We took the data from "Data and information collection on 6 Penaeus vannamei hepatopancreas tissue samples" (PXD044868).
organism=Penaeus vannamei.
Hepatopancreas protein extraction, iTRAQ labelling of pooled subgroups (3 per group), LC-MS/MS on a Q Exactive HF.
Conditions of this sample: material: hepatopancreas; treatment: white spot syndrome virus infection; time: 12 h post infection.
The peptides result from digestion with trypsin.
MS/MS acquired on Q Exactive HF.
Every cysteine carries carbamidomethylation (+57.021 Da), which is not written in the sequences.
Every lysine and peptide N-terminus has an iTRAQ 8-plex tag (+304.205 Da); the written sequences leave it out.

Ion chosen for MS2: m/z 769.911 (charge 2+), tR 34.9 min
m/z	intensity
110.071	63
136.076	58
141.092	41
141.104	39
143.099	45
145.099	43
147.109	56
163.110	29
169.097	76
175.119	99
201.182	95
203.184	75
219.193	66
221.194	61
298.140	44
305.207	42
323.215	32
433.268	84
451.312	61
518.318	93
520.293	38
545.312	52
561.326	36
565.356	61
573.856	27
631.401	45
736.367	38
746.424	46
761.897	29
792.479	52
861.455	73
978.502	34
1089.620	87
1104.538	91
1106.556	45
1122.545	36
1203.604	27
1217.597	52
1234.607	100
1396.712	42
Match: QQLESETLMR - confident
Modified residues: only the fixed ones; Molecular formula: C57[13C]7H111N18[15N]O22S; Monoisotopic mass: 1537.8077 Da; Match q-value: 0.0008; Source protein: Lamin Dm0 (C7M84_010973, A0A3R7Q7T6); Position in protein: 66-75; Species: Penaeus vannamei; Observed mass: 1537.807 Da; Stretches of unproven order: L3-E4, S5-E6, T7-M9
Assigned peaks:
- y1, 175.119
- b1, 433.268
- y4, 520.293
- b2, 561.326
- y6, 736.367
- y8, 978.502
- y9, 1106.556